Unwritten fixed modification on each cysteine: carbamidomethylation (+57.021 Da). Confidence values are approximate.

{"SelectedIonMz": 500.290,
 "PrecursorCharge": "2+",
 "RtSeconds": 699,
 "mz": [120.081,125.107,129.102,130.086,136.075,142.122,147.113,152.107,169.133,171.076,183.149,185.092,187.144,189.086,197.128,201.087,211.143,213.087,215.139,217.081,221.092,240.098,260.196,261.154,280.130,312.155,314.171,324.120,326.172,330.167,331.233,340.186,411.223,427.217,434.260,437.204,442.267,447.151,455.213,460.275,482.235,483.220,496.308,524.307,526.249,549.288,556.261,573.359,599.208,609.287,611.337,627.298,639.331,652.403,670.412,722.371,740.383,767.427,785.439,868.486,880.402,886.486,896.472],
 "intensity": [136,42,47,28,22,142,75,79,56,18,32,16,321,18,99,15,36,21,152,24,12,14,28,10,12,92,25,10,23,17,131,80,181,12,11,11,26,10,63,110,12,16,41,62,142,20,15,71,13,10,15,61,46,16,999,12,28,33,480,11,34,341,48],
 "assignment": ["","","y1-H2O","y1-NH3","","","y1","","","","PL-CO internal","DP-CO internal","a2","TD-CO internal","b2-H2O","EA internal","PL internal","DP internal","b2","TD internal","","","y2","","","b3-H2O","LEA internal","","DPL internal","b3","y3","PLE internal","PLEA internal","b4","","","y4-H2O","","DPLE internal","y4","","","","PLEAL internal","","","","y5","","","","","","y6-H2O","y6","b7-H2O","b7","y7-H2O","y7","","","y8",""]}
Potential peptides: {"LTDPLEALK": "very strong, 99%"}
PTMs: none
Chemical formula: C45H78N10O15
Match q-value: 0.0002
Residues whose order the peaks leave open: none

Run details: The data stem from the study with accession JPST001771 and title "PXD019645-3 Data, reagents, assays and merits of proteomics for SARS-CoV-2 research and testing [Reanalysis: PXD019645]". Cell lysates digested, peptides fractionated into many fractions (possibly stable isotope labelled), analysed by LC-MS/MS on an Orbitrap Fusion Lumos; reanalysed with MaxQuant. Protease: trypsin. Spectrometer: Orbitrap Fusion Lumos.